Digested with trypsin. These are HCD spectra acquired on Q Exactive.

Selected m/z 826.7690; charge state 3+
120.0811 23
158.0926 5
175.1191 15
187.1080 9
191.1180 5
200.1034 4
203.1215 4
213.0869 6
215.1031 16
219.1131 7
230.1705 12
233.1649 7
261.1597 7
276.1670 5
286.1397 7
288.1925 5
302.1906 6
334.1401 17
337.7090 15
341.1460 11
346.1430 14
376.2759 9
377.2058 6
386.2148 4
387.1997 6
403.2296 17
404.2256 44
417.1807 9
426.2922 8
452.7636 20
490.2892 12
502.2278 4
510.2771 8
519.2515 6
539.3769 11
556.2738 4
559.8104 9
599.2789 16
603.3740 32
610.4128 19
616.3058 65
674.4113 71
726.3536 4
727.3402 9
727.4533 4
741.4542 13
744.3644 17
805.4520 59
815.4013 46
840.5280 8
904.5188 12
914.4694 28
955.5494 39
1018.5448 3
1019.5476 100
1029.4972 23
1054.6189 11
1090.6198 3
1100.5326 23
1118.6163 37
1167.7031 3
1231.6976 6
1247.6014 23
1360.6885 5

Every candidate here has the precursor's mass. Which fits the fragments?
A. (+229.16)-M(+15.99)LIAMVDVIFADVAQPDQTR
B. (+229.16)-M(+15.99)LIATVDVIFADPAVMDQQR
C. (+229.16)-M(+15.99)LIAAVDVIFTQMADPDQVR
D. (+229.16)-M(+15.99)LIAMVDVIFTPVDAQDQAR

Candidate A. The number of matched b and y ions is 21 for A, 5 for B, 5 for C and 13 for D.

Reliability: very high, 99%
Annotated peaks: b_7 1019.5476, b_4 674.4113, y_5 616.3058, b_5 805.4520, y_7 815.4013, y_3 404.2256, b_7-CH4SO 955.5494, b_8 1118.6163, b_3 603.3740, y_8 914.4694, y_9 1029.4972, y_11 1247.6014, y_10 1100.5326, imm(F) 120.0811, b_4-CH4SO 610.4128, y_6 744.3644, internal FAD 334.1401, internal VD 215.1031, y_5-NH3 599.2789, y_1 175.1191, internal MVD 346.1430, b_5-CH4SO 741.4542, b_6 904.5188, whole tag 230.1705, b_2 490.2892, b_3-CH4SO 539.3769, b_8-CH4SO 1054.6189, internal QPD 341.1460, y_6-NH3 727.3402, internal VD-CO 187.1080, internal AMVD 417.1807, b_2-CH4SO 426.2922, b_6-CH4SO 840.5280, internal IF 261.1597, internal FA 219.1131, internal IF-CO 233.1649, internal ADV 286.1397, b_9 1231.6976, b_1 377.2058, internal PD 213.0869, y_3-NH3 387.1997, y_4 519.2515, y_2 276.1670, internal FA-CO 191.1180, y_1-NH3 158.0926, y_12 1360.6885, y_6-H2O 726.3536, y_4-NH3 502.2278, internal AQ 200.1034, y_3-H2O 386.2148, a_8 1090.6198, b_9-CH4SO 1167.7031